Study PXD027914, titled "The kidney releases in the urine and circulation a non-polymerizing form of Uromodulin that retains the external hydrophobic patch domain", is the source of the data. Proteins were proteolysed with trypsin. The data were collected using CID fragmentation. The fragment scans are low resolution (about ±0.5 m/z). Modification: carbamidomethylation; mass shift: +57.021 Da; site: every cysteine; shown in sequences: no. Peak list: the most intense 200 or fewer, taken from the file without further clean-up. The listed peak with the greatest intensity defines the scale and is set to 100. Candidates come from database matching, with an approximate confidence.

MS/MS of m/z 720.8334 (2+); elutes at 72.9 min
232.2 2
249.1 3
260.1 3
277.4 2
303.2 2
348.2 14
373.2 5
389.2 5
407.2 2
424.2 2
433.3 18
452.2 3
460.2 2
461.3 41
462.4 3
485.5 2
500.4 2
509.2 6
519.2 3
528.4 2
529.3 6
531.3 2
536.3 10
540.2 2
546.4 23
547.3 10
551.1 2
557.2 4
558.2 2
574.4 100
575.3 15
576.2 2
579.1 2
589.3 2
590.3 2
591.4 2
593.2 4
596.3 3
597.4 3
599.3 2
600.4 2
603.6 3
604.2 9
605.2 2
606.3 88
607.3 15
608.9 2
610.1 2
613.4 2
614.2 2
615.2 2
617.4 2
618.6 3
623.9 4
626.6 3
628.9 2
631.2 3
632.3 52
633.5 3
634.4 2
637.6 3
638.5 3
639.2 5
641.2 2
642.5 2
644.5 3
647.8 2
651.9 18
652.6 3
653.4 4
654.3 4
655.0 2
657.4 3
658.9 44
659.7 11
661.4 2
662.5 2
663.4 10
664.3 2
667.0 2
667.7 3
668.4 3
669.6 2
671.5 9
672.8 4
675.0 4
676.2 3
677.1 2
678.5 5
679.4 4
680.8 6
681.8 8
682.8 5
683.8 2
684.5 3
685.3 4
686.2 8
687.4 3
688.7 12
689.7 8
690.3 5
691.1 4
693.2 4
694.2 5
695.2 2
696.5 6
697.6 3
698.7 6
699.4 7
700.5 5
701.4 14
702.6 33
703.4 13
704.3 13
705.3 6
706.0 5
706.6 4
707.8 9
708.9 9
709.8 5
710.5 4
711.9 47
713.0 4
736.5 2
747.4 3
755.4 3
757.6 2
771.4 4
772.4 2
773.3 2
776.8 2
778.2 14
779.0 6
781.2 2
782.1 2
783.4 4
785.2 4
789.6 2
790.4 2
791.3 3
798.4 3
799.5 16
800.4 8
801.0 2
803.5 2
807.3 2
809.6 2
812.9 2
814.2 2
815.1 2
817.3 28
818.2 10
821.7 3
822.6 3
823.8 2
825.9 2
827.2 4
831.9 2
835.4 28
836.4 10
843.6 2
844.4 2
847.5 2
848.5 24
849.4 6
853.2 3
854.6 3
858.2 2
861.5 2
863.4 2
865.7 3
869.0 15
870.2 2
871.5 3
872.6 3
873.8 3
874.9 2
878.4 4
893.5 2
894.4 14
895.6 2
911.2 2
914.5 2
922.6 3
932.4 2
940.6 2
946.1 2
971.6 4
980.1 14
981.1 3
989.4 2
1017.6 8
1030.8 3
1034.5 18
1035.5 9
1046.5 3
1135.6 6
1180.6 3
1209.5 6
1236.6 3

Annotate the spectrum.
232.2 y2; 452.2 y4; 509.2 y5; 606.3 y6; 848.5 y8; 1034.5 y9; 1135.6 y10; 1236.6 y11; 407.2 b4; 593.2 b5; 835.4 b7; 932.4 b8; 1046.5 b10; 1209.5 b11; 1017.6 y9-NH3; 389.2 b4-H2O; 817.3 b7-H2O; 711.9 prec-H2O^2; 607.3 y6 13C; 818.2 b7-H2O 13C; 836.4 b7 13C; 849.4 y8 13C; 1035.5 y9 13C

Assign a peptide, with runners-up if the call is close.
GM(+15.99)TTWELPGGYGR, 99%

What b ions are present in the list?
b4, b5, b7, b8, b10 and b11.

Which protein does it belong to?
Membrane-bound transcription factor site-1 protease (MBTPS1, Q14703), residues 374 to 386.